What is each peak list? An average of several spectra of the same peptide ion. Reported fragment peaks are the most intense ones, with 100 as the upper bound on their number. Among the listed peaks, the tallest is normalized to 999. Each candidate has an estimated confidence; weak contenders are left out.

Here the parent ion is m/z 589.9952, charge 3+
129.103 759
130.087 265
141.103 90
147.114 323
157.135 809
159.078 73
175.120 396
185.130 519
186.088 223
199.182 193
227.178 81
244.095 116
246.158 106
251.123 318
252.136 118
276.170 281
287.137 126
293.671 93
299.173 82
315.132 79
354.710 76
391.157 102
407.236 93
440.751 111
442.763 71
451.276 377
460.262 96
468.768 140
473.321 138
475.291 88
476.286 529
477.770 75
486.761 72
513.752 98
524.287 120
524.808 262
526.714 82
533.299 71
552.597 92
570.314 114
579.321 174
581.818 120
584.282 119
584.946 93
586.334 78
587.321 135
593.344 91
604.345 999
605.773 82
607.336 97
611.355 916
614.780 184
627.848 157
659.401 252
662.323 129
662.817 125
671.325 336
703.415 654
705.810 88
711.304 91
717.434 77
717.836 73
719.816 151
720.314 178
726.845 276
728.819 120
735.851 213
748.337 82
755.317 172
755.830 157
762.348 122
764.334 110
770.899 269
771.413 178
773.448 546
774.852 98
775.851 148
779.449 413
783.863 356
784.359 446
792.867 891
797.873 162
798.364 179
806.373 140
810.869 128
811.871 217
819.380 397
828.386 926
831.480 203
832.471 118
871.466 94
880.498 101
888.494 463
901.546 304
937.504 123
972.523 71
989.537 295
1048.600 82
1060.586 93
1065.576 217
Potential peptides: {"KPAAATAPATGQVQSLTR": "very strong"}
Modified residues: none
Formula: C75H130N24O25
Matched intensity: 33%
Bonds covered: 10 of 17
Fragment matches:
y_1	175.12
y_2	276.17
y_4	476.29
y_5	604.35
y_6	703.42
y_7	831.48
y_8	888.49
y_9	989.54
y_10	1060.59
y_11++	579.32
b_7	611.36
b_8++	354.71
b_9	779.45
b_10	880.50
b_10++	440.75
b_11	937.50
b_12	1065.58
b_12++	533.30
y_5-H2O	586.33
y_5-NH3	587.32
y_5-H2O++	293.67
y_7-H2O++	407.24
y_8-NH3	871.47
y_9-NH3	972.52
y_9-NH3++	486.76
y_11-H2O++	570.31
b_7-H2O	593.34
b_11-H2O++	460.26
b_12-H2O++	524.29
int TGQ	287.14
y_7 isotope	832.47

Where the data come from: Biological source: Escherichia coli. Fragmentation = HCD.